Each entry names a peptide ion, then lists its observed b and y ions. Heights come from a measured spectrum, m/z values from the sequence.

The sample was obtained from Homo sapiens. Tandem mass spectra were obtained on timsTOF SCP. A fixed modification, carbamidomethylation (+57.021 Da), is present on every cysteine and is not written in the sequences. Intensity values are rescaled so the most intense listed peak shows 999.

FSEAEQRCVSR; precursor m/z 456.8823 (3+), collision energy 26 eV
805.410 = 124 = y6
611.286 = 714 = y10²⁺
567.770 = 999 = y9²⁺
521.250 = 331 = y4
503.248 = 833 = y8²⁺
467.730 = 285 = y7²⁺
403.208 = 445 = y6²⁺
364.150 = 233 = b3
361.219 = 150 = y3
235.108 = 424 = b2

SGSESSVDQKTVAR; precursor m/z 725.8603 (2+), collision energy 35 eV
1003.553 = 379 = y9
817.453 = 329 = y7
702.426 = 645 = y6
634.268 = 417 = b7
574.367 = 999 = y5
448.167 = 835 = b5
446.272 = 607 = y4
361.135 = 114 = b4

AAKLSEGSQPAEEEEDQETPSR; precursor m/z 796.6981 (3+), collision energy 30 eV
1090.465 = 77 = y9
1040.537 = 267 = b11
1015.445 = 439 = b19²⁺
1002.917 = 663 = y18²⁺
964.921 = 568 = b18²⁺
961.422 = 482 = y8
959.401 = 250 = y17²⁺
872.447 = 474 = b9
836.371 = 784 = b16²⁺
832.380 = 698 = y7
822.853 = 542 = y14²⁺
758.824 = 930 = y13²⁺
744.389 = 474 = b8
717.353 = 586 = y6
714.336 = 999 = b14²⁺
657.357 = 224 = b7
649.815 = 319 = b13²⁺
610.257 = 655 = y10²⁺
600.335 = 250 = b6
589.294 = 370 = y5
545.736 = 491 = y9²⁺
520.772 = 405 = b11²⁺
471.293 = 663 = b5
460.251 = 732 = y4
436.727 = 560 = b9²⁺
416.693 = 560 = y7²⁺
384.261 = 431 = b4
359.204 = 887 = y3
271.176 = 439 = b3

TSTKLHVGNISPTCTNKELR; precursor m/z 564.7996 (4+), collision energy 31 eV
1118.562 = 312 = y9
1021.510 = 229 = y8
920.473 = 333 = b17²⁺
920.462 = 187 = y7
856.425 = 468 = b16²⁺
767.441 = 770 = b7
760.431 = 427 = y6
745.375 = 479 = y13²⁺
716.864 = 853 = y12²⁺
668.373 = 593 = b6
659.383 = 822 = y5
603.301 = 624 = y10²⁺
569.814 = 437 = b11²⁺
559.785 = 999 = y9²⁺
545.341 = 937 = y4
531.314 = 479 = b5
526.298 = 728 = b10²⁺
511.258 = 458 = y8²⁺
469.756 = 385 = b9²⁺
418.230 = 479 = b4
417.246 = 468 = y3
334.690 = 656 = b6²⁺
288.203 = 520 = y2

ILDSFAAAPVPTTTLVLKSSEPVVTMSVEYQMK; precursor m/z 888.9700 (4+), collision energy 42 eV
1084.571 = 364 = y19²⁺
1015.459 = 270 = y8
985.535 = 623 = b10
884.418 = 352 = y7
797.386 = 259 = y6
789.414 = 552 = b8
718.377 = 576 = b7
698.318 = 423 = y5
569.275 = 306 = y4
558.757 = 999 = y9²⁺
406.212 = 681 = y3
399.197 = 752 = y6²⁺
342.202 = 929 = b3

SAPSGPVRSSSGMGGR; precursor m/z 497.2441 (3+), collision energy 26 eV
738.320 = 305 = y8
666.328 = 792 = y14²⁺
617.802 = 999 = y13²⁺
601.285 = 329 = b13²⁺
596.304 = 426 = b7
574.285 = 981 = y12²⁺
564.256 = 530 = y6
545.775 = 201 = y11²⁺
497.248 = 469 = y10²⁺
477.224 = 195 = y5
447.714 = 676 = y9²⁺
289.162 = 353 = y3

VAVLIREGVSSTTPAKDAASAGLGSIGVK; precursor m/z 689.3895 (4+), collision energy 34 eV
1126.616 = 281 = b24²⁺
1030.589 = 209 = y12
959.552 = 372 = y11
909.484 = 427 = y20²⁺
898.499 = 336 = b18²⁺
888.515 = 354 = y10
801.483 = 581 = y9
781.493 = 82 = b7
771.928 = 672 = y17²⁺
730.446 = 554 = y8
721.404 = 509 = y16²⁺
673.424 = 209 = y7
657.375 = 999 = b13²⁺
652.450 = 427 = b6
560.340 = 890 = y6
503.319 = 418 = y5
444.761 = 672 = y10²⁺
416.287 = 509 = y4
391.250 = 818 = b7²⁺
383.265 = 590 = b4
326.729 = 599 = b6²⁺
303.203 = 536 = y3
270.181 = 599 = b3

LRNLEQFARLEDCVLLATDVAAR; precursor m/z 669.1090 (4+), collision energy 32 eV
972.526 = 222 = b8
872.944 = 854 = b14²⁺
816.457 = 555 = y8
743.394 = 999 = b12²⁺
703.373 = 230 = y7
632.336 = 632 = y6
626.362 = 461 = b5
621.359 = 239 = b10²⁺
531.289 = 367 = y5
451.248 = 316 = b7²⁺
270.192 = 580 = b2

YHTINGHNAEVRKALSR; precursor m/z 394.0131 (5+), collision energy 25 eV
829.537 = 238 = y7
669.373 = 939 = y12²⁺
629.304 = 630 = b5
574.367 = 701 = y5
572.333 = 809 = y10²⁺
569.257 = 464 = b10²⁺
515.312 = 725 = y9²⁺
446.272 = 856 = y4
415.272 = 488 = y7²⁺
402.177 = 999 = b3
375.235 = 559 = y3
301.130 = 797 = b2
262.151 = 107 = y2